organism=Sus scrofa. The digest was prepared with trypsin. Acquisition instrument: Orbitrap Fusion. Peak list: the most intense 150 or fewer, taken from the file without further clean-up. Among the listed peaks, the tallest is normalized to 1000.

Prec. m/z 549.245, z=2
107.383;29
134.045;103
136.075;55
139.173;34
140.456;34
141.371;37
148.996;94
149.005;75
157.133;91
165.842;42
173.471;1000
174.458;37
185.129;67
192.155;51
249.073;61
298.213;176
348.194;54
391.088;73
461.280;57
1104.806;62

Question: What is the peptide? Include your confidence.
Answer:
  ALLYLC[Carboxymethyl]GGDD (almost certain)

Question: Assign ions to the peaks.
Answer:
* 134.045 = y1+
* 136.075 = Y immonium
* 157.133 = a2+
* 185.129 = b2+
* 249.073 = y2+
* 298.213 = b3+
* 461.280 = b4+